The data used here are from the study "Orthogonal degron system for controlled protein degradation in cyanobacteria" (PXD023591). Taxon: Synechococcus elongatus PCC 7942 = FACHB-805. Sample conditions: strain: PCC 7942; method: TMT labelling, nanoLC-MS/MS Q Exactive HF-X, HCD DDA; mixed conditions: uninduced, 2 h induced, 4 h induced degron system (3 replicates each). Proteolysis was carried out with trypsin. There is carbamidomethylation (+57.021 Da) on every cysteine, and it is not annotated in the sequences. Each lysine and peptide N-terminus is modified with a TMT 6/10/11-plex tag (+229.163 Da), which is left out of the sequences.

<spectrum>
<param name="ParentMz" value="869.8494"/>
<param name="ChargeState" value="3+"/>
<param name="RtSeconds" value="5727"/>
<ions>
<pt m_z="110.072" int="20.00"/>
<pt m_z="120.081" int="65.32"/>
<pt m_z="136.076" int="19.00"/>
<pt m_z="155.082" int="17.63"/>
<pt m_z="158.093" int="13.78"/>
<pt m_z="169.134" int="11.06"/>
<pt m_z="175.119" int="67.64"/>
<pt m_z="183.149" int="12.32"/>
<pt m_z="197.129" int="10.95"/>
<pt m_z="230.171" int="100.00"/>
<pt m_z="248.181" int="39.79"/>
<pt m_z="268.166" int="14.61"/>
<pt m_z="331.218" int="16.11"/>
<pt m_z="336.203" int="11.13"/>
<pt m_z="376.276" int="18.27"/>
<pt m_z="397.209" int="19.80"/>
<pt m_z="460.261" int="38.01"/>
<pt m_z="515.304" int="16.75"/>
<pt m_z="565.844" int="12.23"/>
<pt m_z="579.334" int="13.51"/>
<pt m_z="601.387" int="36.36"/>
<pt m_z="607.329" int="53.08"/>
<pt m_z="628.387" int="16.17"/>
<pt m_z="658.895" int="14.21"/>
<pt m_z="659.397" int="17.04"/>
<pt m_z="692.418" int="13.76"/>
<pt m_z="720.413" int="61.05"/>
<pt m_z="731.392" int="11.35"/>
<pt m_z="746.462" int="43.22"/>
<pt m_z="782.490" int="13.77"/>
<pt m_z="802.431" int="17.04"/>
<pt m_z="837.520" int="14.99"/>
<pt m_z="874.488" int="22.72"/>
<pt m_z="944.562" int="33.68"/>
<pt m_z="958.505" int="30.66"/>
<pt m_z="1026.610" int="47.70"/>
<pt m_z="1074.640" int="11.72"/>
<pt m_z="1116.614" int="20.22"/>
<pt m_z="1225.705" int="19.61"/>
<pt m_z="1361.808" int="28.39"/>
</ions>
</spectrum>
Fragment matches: 175.119 (y1), 782.490 (y8), 1026.610 (y10), 746.462 (y14(2+)), 944.562 (y18(2+)), 1074.640 (y20(2+)), 331.218 (b1), 460.261 (b2), 607.329 (b3), 720.413 (b4), 874.488 (b6), 1116.614 (b8), 158.093 (y1-NH3), 1361.808 (y13-NH3), 579.334 (a3), 692.418 (a4), 155.082 (internal PG), 169.134 (internal PV-CO), 197.129 (internal PV), 268.166 (internal LPG), 397.209 (internal PGIE), 120.081 (Imm-F), 230.171 (tag ion)
Proposed sequence: TEFLPGIELPVRPFPGILGVAR
Estimated confidence: strong
PTMs: only the fixed ones; Precursor mass error: +4.3 ppm; Cleavages seen: 9 of 21; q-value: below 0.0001; Residues whose order the peaks leave open: P5-G6, I7-E8, L9-R12, P13-F14, P15-A21
Likely interfering peptide: EGVLTNDFFVNLTDM(ox)NYLWKPAGK, 4+, precursor 869.72. Ions: 376.276 (y1), 515.304 (b3), 601.387 (y4), 628.387 (b4), 958.505 (b7)